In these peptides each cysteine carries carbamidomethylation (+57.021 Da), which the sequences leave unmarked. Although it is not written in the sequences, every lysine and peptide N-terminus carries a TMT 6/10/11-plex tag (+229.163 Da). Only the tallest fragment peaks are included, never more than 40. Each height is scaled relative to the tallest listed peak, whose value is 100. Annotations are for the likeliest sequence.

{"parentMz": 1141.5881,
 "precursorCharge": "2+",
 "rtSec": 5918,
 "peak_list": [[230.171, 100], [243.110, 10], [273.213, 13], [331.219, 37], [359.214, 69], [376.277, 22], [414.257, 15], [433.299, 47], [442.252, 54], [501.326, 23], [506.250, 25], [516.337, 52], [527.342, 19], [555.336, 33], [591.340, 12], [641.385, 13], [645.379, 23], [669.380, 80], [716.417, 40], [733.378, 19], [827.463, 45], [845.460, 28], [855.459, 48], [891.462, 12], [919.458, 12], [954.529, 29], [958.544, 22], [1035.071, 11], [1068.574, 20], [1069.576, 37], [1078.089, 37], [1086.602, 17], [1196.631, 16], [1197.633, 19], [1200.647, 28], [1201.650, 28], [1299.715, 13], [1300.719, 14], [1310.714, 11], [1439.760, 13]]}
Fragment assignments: cleaved tag = 230.171, a1+ = 331.219, b1+ = 359.214, y1+ = 376.277, y2+ = 433.299, b2-CH4SO+ = 442.252, b2+ = 506.250, y3-CH4SO+ = 516.337, b3-CH4SO+ = 555.336, a3+ = 591.340, y4-CH4SO+ = 645.379, b4-CH4SO+ = 669.380, y5-CH4SO+ = 716.417, b4+ = 733.378, y6-CH4SO+ = 845.460, b5-CH4SO+ = 855.459, a5+ = 891.462, b5+ = 919.458, b6-CH4SO+ = 954.529, y7-CH4SO+ = 958.544, b7-CH4SO+ = 1068.574, y8-CH4SO+ = 1086.602, b8-CH4SO+ = 1196.631, b8-CH4SO+ isotope = 1197.633, y9-CH4SO+ = 1200.647, y9-CH4SO+ isotope = 1201.650, y10-CH4SO+ = 1299.715, y10-CH4SO+ isotope = 1300.719
Likeliest peptide: EM[Oxidation]INWVNQLEAEM[Oxidation]GK
Reliability: very likely
Runners-up: none close
Intensity explained: 79% | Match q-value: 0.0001 | Taxon: Desulfitobacterium hafniense

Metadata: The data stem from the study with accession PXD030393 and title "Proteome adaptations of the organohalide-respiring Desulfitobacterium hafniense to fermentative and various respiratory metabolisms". The sample was obtained from Desulfitobacterium hafniense DCB-2. The sample: strain: DCB-2; material: cells; extract: OFF-Gel peptide fraction; fraction: 01. The proteins underwent trypsin digestion. The spectra come from Orbitrap Fusion Lumos, and fragmentation was by HCD.